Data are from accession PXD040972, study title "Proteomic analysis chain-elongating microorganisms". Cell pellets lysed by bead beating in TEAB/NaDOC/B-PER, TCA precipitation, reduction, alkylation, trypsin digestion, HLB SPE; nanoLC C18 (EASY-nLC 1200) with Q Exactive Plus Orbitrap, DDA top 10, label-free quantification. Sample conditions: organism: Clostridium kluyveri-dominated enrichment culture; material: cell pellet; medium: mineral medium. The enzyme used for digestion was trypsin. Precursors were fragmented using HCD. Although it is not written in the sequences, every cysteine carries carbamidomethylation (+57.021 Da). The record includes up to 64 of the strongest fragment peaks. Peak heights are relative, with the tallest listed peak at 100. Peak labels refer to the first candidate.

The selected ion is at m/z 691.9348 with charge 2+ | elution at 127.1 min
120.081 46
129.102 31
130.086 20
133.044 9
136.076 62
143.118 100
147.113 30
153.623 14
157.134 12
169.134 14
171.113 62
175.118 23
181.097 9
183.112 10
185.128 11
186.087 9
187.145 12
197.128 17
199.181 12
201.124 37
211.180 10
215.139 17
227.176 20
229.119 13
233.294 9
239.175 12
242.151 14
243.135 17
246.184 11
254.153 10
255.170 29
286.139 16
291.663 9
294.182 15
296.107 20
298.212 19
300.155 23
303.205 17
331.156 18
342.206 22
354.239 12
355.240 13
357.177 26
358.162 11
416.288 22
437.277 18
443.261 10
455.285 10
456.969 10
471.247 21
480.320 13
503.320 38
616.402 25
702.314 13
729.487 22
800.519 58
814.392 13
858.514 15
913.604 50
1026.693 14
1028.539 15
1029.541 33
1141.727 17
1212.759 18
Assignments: a2 143.12, b2 171.11, y8 800.52, y9 913.60, y5 503.32, internal LS 201.12, y1-H2O 129.10, y1 147.11, b4 357.18, y6 616.40, internal ADL 300.16, y4 416.29, y7 729.49, internal DLL 342.21, internal LL 227.18, y1-NH3 130.09, internal LLA 298.21, y12 1212.76, y3 303.21, y11 1141.73, internal VAD 286.14, b3 242.15, y10 1026.69, internal DL 229.12, internal LA-CO 157.13, internal LL-CO 199.18, internal LA 185.13, y2 246.18, internal LS-H2O 183.11
Sequence: AVADLLALLSLGVK
Estimated confidence: 99%
Mods: none; Mass error: +0.4 ppm; Share of listed intensity explained: 57%; Bond coverage: 12 of 13; Measured neutral mass: 1381.855 Da; Residues the ladder does not order: A1-V2